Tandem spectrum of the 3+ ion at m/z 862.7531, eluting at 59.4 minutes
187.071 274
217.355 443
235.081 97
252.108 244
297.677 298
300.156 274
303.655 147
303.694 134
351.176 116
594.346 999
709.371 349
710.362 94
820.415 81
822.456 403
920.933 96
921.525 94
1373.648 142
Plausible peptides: {"EGLMTTIHAYTGDQM(+15.99)VLDGPHRK": "favoured, 70%", "EGLM(+15.99)TTIHAYTGDQMVLDGPHRK": "outside chance, 20%"}
Taxon: Streptococcus mutans
Identified fragments for the first candidate: 594.346 [y5] | 822.456 [y7] | 709.371 [y6] | 297.677 [y5++] | 300.156 [b3] | 187.071 [b2] | 920.933 [y16++] | 921.525 [y8]

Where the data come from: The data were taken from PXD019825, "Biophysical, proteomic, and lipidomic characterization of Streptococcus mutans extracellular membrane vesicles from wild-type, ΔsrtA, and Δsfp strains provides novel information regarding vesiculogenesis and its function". Source species: Streptococcus mutans serotype C. The digestion used trypsin. The peptides were measured on Q Exactive HF.